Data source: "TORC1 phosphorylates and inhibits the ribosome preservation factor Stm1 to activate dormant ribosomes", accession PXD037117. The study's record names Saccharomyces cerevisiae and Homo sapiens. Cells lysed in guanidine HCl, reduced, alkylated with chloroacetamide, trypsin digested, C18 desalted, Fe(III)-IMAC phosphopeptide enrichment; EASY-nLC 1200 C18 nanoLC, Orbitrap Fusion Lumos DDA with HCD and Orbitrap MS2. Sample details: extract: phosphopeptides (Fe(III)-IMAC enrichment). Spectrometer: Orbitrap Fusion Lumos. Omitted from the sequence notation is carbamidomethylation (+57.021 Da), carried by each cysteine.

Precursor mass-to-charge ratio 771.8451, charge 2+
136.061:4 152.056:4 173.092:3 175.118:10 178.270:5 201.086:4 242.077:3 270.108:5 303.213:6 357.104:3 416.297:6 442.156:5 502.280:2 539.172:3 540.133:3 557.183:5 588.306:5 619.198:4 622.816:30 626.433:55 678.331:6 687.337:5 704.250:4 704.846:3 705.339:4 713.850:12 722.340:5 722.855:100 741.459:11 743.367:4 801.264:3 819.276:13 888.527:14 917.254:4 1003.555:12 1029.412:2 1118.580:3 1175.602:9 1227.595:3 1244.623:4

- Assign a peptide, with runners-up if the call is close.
  #1 AES(+79.97)GDDFDPILKR: 99%

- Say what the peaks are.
  175.118 [y1] | 303.213 [y2] | 416.297 [y3] | 626.433 [y5] | 741.459 [y6] | 888.527 [y7] | 1003.555 [y8] | 502.280 [y8++] | 1118.580 [y9] | 1175.602 [y10] | 588.306 [y10++] | 201.086 [b2] | 540.133 [b5] | 917.254 [b8] | 1244.623 [y11-H3PO4] | 622.816 [y11-H3PO4++] | 687.337 [y12-H3PO4++] | 270.108 [b3-H3PO4] | 442.156 [b5-H3PO4] | 557.183 [b6-H3PO4] | 704.250 [b7-H3PO4] | 819.276 [b8-H3PO4] | 1029.412 [b10-H3PO4] | 173.092 [a2] | 722.855 [p-H3PO4++]

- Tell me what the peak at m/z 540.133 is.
  It is b5 at m/z 540.133: the first 5 residues (AESGD), charge 1+.